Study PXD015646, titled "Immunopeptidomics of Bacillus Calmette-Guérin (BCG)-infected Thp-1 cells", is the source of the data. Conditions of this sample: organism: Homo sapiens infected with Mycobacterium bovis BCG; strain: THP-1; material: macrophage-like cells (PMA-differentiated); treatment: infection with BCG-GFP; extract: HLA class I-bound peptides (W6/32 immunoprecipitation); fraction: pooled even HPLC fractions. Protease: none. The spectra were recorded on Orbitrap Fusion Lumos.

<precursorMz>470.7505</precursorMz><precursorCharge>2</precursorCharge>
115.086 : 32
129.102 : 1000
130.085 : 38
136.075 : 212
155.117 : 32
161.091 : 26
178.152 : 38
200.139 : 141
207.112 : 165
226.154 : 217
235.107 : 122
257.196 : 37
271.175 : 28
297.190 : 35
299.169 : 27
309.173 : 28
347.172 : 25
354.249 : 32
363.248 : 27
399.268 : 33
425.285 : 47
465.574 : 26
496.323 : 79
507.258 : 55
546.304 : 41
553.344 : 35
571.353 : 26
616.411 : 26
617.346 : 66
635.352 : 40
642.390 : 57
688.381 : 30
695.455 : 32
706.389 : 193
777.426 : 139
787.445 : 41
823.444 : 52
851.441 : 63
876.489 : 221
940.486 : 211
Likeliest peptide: YAAKAM(+15.99)KAA (confidence 0.99)
PTMs: oxidation on M6
Elemental formula: C41H69N11O12S
Share of listed intensity explained: 39%
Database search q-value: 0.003
Source protein: Charged multivesicular body protein 4b (CHMP4B, Q9H444)
Residues: 111-119
Precursor neutral mass: 939.486 Da
Order not fixed by the main ion series: A5-K7
Peak labels:
136.075  Imm-Y
161.091  y2
207.112  a2
235.107  b2
271.175  y3-H2O
347.172  KAM(+15.99) internal
507.258  y5
571.353  y6-CH4SO
635.352  y6
642.390  y7-CH4SO
706.389  y7
777.426  y8
787.445  b8-CH4SO
823.444  a8
851.441  b8
940.486  parent